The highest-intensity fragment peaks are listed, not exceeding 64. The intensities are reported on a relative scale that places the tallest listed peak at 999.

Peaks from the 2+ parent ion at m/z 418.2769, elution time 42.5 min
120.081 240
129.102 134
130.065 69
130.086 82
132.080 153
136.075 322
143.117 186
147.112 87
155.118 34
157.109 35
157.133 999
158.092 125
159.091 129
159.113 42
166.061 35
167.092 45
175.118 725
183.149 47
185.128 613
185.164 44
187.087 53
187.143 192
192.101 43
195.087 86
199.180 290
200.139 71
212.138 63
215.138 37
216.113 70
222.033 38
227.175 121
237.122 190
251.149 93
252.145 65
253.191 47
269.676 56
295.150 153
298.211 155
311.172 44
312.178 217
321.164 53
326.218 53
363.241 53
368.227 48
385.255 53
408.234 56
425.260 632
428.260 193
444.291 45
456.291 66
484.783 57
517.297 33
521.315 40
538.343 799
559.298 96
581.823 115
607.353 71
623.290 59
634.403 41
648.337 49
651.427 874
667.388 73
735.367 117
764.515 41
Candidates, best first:
  ALLLLHR (95%)
Modifications: none | Molecular formula: C39H70N12O8 | Backbone bonds with an ion: 6 of 6 | Stretches of unproven order: none
Annotated peaks: y1 175.118, y2 312.178, y3 425.260, y4 538.343, y4^2 269.676, y5 651.427, y5^2 326.218, y6 764.515, b2 185.128, b3 298.211, y1-18 157.109, y1-17 158.092, y2-17 295.150, y3-17 408.234, y4-17 521.315, y5-17 634.403, a2 157.133, int(LL-28) 199.180, int(LL) 227.175, int(LH) 251.149

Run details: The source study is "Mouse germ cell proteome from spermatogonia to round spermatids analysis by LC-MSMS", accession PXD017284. Sample: Mus musculus. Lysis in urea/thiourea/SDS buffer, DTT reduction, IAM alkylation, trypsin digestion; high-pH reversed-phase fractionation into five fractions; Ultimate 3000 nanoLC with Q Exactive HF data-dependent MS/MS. Experimental condition: material: male germ cells; fraction: fraction 5. Cleavage enzyme: trypsin. Acquisition: HCD on Q Exactive HF.